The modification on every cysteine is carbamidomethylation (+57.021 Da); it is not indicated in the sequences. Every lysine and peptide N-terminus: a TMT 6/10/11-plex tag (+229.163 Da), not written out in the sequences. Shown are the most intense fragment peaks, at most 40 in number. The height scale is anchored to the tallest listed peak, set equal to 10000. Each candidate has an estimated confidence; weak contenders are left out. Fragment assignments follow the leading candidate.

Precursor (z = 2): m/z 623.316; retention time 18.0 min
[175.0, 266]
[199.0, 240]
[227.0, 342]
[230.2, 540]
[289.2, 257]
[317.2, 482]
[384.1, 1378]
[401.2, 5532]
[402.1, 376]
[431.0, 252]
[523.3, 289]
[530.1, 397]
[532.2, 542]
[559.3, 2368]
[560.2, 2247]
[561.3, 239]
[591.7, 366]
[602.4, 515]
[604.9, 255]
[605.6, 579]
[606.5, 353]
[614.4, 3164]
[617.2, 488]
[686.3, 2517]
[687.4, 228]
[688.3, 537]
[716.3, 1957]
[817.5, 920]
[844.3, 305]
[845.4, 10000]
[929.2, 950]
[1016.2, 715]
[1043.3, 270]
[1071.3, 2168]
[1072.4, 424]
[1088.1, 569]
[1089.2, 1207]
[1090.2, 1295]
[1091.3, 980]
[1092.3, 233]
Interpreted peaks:
175.0: y1 +R
401.2: y3 +PE
530.1: y4 +E
686.3: y6 +GV
929.2: y9 +GGE
317.2: b1 +S
560.2: b4 +GGE
617.2: b5 +G
716.3: b6 +V
845.4: b7 +E
1071.3: b9 +PE
384.1: y3-NH3
289.2: a1
532.2: a4
688.3: a6
614.4: precursor-H2O++
402.1: y3 isotope
561.3: b4 isotope
687.4: y6 isotope
1072.4: b9 isotope
Ranking: {"SGGEGVEPER": 0.99}
Modifications: only the fixed ones | Calculated mass: 1244.6200 Da | Bonds covered: 6 of 9 | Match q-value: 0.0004 | Source protein: LIM and SH3 domain protein 1 (Lasp1, Q61792) | Measured neutral mass: 1244.617 Da

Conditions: Sample organism: Mus musculus. Sample details: material: jejunal tissue. Cleaved with trypsin. Data were collected with CID fragmentation on Orbitrap Fusion Lumos. Fragment tolerance: 0.5 m/z.